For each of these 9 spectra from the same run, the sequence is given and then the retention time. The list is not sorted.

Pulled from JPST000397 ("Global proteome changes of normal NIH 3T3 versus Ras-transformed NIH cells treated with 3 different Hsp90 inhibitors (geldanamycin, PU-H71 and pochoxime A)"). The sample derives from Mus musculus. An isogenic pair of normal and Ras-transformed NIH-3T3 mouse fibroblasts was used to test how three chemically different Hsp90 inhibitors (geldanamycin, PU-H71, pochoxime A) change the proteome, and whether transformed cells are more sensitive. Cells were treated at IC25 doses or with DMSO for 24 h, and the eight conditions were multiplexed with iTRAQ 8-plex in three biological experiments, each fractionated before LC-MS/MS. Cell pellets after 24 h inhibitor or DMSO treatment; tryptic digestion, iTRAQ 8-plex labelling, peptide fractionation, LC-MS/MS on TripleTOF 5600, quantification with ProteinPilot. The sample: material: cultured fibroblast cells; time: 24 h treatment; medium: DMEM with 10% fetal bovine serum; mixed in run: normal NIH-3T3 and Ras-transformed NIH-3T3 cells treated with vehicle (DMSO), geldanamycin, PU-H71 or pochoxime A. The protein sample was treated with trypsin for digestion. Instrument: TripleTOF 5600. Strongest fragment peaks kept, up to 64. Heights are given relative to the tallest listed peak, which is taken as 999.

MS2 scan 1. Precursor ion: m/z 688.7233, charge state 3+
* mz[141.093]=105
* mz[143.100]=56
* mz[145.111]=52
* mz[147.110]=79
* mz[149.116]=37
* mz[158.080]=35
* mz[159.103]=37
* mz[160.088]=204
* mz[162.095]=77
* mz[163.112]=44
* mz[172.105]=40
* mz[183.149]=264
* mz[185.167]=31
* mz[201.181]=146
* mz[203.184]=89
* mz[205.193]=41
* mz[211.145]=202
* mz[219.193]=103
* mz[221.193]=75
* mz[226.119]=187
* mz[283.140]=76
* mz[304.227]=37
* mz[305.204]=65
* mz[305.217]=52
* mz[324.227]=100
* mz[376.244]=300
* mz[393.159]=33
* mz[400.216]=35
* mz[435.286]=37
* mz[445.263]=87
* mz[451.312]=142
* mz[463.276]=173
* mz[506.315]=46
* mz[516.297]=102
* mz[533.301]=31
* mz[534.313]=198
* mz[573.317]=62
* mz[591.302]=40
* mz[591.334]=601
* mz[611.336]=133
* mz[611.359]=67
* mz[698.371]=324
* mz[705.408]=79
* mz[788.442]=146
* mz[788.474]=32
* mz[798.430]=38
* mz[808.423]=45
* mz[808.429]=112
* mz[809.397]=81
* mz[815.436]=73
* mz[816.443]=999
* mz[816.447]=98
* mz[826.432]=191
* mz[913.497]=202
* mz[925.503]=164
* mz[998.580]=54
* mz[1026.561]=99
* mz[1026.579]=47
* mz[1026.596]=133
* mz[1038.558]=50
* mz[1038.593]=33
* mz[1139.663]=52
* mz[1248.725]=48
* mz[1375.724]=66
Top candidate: (itraq8)-ASAGPQPLLVQSC(cam)K(itraq8) [high, 99%]
Peak annotations: int(PQ) 226.119 | int(GPQ) 283.140 | int(PLL) 324.227 | b(1) 376.244 | a(2) 435.286 | b(2)-H2O 445.263 | y(1) 451.312 | b(2) 463.276 | a(3) 506.315 | b(3)-H2O 516.297 | b(3) 534.313 | b(4)-H2O 573.317 | b(4) 591.334 | y(2) 611.336 | y(3) 698.371 | b(6)-H2O 798.430 | y(4)-H2O 808.429 | y(4)-NH3 809.397 | b(6) 816.447 | y(4) 826.432 | b(7) 913.497 | y(5) 925.503 | a(8) 998.580 | b(8) 1026.596 | y(6) 1038.593 | b(9) 1139.663 | y(8) 1248.725
Retention time: 24.7 min

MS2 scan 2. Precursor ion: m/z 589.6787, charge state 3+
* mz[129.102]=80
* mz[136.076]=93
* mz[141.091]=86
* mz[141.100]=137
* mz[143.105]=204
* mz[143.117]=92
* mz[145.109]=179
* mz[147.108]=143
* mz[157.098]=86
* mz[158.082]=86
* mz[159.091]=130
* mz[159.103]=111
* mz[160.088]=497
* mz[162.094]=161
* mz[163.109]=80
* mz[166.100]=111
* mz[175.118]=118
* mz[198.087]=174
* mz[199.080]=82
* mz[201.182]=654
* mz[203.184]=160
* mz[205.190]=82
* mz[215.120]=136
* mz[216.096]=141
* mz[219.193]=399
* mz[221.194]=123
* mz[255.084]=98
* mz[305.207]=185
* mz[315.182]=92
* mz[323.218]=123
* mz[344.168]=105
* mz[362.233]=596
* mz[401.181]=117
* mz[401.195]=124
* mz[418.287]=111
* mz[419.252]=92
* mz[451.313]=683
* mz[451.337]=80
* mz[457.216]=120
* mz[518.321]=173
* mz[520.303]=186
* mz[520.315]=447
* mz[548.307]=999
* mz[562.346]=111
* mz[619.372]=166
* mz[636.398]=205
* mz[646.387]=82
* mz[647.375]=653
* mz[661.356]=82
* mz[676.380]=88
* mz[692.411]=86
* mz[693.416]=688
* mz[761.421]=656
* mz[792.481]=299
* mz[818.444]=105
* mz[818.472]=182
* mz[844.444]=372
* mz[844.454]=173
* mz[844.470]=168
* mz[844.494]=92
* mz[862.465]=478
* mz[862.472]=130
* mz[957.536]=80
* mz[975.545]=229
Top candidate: (itraq8)-GWVNTLVGGQK(itraq8) [high, 99%]
Peak annotations: int(VG-CO) 129.102 | int(VG) 157.098 | immonium W 159.091 | int(NT-H2O) 198.087 | int(NT) 216.096 | b(1) 362.233 | y(1) 451.313 | a(2) 520.315 | b(2) 548.307 | y(2)-NH3 562.346 | y(3)-NH3 619.372 | y(3) 636.398 | b(3) 647.375 | y(4)-NH3 676.380 | y(4) 693.416 | b(4) 761.421 | y(5) 792.481 | b(5)-H2O 844.454 | b(5) 862.472 | b(6)-H2O 957.536 | b(6) 975.545
Retention time: 34.3 min

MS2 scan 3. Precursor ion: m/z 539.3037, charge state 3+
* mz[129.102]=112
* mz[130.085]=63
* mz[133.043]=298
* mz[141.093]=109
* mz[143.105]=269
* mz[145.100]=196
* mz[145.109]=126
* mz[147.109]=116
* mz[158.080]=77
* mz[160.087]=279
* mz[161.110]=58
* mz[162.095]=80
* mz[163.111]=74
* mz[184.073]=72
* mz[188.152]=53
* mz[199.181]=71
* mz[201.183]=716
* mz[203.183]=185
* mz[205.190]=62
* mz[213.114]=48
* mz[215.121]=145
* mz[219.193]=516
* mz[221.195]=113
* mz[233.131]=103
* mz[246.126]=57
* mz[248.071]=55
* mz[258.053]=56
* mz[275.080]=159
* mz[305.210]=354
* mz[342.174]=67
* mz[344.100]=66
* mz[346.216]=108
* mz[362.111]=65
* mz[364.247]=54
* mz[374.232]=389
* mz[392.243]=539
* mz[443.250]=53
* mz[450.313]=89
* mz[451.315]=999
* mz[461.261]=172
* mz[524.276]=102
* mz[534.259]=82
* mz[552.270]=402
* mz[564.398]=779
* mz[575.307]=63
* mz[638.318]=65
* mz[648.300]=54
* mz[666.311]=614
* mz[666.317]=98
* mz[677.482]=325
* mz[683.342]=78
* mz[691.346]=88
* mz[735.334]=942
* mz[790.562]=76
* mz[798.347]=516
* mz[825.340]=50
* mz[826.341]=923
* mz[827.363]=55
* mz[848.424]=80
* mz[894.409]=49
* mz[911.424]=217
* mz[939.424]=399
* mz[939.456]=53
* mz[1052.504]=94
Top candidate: (itraq8)-SC(cam)NC(cam)LLLK(itraq8) [high, 99%]
Peak annotations: immonium C(cam) 133.043 | intact tag 305.210 | a(1) 364.247 | b(1) 392.243 | y(1) 451.315 | a(2) 524.276 | b(2)-H2O 534.259 | b(2) 552.270 | y(2) 564.398 | a(3) 638.318 | b(3)-H2O 648.300 | b(3) 666.317 | y(3) 677.482 | y(4) 790.562 | a(4) 798.347 | b(4) 826.341 | b(5) 939.424 | b(6) 1052.504
Retention time: 25.6 min

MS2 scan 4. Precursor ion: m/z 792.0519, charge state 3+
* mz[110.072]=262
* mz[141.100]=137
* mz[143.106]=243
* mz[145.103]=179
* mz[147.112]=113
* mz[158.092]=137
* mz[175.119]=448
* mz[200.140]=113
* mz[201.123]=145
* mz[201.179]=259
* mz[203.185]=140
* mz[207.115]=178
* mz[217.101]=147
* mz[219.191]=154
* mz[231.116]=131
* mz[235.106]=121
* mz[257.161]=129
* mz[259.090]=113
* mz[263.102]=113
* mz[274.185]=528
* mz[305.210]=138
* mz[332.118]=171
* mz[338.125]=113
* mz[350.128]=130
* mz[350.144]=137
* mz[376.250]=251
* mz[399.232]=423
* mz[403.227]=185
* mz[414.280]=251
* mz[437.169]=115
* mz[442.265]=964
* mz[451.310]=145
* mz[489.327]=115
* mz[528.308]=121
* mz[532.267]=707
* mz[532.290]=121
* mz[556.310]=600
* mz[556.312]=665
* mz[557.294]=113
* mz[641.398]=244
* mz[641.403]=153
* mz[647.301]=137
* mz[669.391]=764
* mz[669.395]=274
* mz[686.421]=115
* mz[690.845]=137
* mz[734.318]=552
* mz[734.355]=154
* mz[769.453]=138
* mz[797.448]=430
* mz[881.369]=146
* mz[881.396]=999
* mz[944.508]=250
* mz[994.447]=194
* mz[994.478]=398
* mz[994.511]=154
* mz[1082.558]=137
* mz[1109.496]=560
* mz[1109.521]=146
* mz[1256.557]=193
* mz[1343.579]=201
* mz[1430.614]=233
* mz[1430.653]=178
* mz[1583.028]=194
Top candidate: (itraq8)-HNIQFSSFDIFSDEEVR [high, 99%]
Peak annotations: immonium H 110.072 | y(1)-NH3 158.092 | y(1) 175.119 | int(FS) 235.106 | y(2)-NH3 257.161 | int(EE) 259.090 | int(FD) 263.102 | y(2) 274.185 | intact tag 305.210 | b(4)++ 399.232 | y(3) 403.227 | a(1) 414.280 | b(1) 442.265 | a(2) 528.308 | y(4) 532.267 | b(2) 556.312 | a(3) 641.403 | y(5) 647.301 | b(3) 669.395 | b(9)++ 690.845 | y(6) 734.318 | a(4) 769.453 | b(4) 797.448 | y(7) 881.396 | b(5) 944.508 | y(8) 994.478 | y(9) 1109.521 | y(10) 1256.557 | y(11) 1343.579 | y(12) 1430.653
Retention time: 43.0 min

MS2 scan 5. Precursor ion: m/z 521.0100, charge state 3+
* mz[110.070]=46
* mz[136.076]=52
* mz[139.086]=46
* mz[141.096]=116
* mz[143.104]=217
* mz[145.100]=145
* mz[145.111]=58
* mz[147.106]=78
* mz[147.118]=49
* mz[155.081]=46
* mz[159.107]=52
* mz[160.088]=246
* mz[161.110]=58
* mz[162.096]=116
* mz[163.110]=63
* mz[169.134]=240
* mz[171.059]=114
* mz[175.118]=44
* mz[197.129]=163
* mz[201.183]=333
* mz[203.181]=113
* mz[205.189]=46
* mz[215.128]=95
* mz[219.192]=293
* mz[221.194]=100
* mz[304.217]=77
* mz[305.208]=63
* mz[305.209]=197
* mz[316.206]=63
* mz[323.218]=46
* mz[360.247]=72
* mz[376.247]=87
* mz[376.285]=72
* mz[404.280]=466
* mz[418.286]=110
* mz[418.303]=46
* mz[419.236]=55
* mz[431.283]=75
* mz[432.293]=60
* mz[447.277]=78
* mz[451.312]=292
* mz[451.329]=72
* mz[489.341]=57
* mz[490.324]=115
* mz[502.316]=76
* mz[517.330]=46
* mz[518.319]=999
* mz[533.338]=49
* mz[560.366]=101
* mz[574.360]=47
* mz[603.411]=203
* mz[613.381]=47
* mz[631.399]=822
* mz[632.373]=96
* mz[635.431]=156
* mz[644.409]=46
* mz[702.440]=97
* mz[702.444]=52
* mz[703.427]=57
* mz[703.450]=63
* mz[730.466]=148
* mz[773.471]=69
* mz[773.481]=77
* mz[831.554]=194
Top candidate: (itraq8)-VNIVPVIAK(itraq8) [high, 99%]
Peak annotations: intact tag 305.208 | a(1) 376.285 | b(1) 404.280 | y(1) 451.312 | a(2) 490.324 | b(2) 518.319 | a(3) 603.411 | b(3) 631.399 | y(3) 635.431 | b(4) 730.466 | y(5) 831.554
Retention time: 34.1 min

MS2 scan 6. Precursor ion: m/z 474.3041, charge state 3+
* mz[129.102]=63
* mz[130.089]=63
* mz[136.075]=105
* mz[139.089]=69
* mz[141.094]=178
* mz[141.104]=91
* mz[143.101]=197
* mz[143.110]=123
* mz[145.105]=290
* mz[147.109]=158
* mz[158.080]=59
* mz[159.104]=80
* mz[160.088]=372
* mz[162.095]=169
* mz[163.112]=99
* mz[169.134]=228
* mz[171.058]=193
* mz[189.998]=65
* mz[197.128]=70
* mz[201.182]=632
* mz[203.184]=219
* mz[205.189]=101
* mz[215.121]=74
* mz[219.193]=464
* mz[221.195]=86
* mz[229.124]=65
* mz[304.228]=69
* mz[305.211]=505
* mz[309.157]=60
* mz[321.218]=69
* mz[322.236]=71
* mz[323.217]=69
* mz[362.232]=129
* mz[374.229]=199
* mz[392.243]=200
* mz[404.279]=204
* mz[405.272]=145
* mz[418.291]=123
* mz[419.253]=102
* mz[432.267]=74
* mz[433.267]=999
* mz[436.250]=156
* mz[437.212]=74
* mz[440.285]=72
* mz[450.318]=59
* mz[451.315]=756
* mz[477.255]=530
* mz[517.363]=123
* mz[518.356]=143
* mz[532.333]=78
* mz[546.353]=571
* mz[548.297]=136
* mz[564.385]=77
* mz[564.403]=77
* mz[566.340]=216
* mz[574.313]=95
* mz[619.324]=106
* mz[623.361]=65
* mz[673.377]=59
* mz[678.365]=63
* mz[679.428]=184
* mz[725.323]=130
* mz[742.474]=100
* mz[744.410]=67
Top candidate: (itraq8)-QLPVLDK(itraq8) [fairly high, 90%]
Peak annotations: intact tag 305.211 | a(1) 405.272 | b(1) 433.267 | y(1) 451.315 | a(2) 518.356 | b(2) 546.353 | y(2) 566.340 | y(3) 679.428 | b(4) 742.474
Retention time: 28.2 min

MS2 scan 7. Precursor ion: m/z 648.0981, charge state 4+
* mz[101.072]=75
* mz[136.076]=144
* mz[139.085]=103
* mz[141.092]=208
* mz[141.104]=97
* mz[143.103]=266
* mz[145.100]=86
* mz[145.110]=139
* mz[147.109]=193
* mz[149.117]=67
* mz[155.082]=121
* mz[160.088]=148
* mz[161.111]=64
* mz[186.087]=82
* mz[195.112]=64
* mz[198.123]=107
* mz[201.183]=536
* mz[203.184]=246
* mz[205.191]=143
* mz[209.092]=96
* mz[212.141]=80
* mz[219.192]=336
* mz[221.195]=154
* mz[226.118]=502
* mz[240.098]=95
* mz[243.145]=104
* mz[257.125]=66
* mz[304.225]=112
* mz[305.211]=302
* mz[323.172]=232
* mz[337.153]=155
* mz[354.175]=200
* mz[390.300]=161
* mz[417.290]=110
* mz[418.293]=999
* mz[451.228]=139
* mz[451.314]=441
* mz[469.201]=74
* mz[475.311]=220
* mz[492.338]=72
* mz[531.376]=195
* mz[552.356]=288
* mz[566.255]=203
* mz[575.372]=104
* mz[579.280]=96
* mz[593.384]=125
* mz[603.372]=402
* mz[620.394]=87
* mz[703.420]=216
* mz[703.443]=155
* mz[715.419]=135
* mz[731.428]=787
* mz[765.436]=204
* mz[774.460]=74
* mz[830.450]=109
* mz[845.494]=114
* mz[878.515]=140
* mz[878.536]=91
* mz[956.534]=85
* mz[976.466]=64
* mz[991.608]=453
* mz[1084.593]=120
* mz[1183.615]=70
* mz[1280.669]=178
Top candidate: (itraq8)-IGQQPQQPGAPPQQDYTK(itraq8) [high, 99%]
Peak annotations: immonium Q 101.072 | immonium Y 136.076 | int(PGA) 226.118 | intact tag 305.211 | int(QQP) 354.175 | a(1) 390.300 | b(1) 418.293 | int(PQQP) 451.228 | y(1) 451.314 | int(PQQD) 469.201 | b(2) 475.311 | y(2) 552.356 | int(PPQQD) 566.255 | a(3) 575.372 | int(PQQPGA) 579.280 | b(3) 603.372 | y(3) 715.419 | b(4) 731.428 | y(4) 830.450 | b(6) 956.534 | b(7) 1084.593 | y(7) 1183.615 | y(8) 1280.669
Retention time: 21.2 min

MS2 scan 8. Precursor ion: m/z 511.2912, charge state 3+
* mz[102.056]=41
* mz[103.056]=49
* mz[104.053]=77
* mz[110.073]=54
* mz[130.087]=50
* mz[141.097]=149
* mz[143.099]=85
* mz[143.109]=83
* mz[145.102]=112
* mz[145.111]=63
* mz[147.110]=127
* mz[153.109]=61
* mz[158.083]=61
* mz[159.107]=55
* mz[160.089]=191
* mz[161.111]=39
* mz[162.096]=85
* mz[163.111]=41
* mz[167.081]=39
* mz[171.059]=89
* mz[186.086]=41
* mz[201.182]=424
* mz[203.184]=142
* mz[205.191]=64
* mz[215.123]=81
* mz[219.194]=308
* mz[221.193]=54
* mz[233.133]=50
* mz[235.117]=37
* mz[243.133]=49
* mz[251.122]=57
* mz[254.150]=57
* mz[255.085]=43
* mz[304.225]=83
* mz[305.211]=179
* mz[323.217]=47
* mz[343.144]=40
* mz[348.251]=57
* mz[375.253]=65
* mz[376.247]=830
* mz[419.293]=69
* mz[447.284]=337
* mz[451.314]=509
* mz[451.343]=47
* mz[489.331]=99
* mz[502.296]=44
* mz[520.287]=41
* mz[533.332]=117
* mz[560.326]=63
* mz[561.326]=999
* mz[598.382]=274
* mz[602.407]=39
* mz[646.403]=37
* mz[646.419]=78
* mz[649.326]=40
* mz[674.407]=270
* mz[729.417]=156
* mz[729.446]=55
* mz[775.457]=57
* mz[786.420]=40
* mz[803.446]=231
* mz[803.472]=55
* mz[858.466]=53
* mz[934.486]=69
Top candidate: (itraq8)-AANLEMFK(itraq8) [high, 99%]
Peak annotations: immonium E 102.056 | immonium M 104.053 | int(AN) 186.086 | int(LE) 243.133 | intact tag 305.211 | a(1) 348.251 | b(1) 376.247 | a(2) 419.293 | b(2) 447.284 | y(1) 451.314 | a(3) 533.332 | b(3) 561.326 | y(2) 598.382 | b(4) 674.407 | y(3) 729.417 | a(5) 775.457 | b(5)-NH3 786.420 | b(5) 803.446 | y(4) 858.466 | b(6) 934.486
Retention time: 32.2 min

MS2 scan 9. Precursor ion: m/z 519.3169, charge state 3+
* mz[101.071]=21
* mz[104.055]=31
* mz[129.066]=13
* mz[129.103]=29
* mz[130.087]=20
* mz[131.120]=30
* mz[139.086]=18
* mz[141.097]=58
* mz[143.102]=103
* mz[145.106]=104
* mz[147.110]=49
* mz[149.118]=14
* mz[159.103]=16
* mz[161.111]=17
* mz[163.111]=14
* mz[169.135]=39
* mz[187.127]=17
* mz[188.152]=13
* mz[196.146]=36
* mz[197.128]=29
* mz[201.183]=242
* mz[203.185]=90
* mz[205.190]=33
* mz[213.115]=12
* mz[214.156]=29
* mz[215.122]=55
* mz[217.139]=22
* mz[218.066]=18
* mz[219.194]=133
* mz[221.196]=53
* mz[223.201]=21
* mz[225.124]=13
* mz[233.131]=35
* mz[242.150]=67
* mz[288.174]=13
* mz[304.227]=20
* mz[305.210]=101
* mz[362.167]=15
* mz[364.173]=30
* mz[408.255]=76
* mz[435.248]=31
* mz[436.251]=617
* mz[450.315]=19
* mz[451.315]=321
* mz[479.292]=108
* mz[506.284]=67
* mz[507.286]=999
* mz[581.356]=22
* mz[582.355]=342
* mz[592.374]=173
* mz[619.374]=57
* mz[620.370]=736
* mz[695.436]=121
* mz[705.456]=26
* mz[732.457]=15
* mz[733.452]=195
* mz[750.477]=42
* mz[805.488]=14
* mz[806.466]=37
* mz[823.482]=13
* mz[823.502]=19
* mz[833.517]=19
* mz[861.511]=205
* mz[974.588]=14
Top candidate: (itraq8)-MAILQIMK(itraq8) [high, 99%]
Peak annotations: immonium Q 101.071 | int(LQ-CO) 214.156 | int(LQ) 242.150 | intact tag 305.210 | a(1) 408.255 | b(1) 436.251 | y(1) 451.315 | a(2) 479.292 | b(2) 507.286 | y(2) 582.355 | a(3) 592.374 | b(3) 620.370 | y(3) 695.436 | a(4) 705.456 | b(4) 733.452 | y(4)-H2O 805.488 | y(4)-NH3 806.466 | y(4) 823.502 | a(5) 833.517 | b(5) 861.511 | b(6) 974.588
Retention time: 44.4 min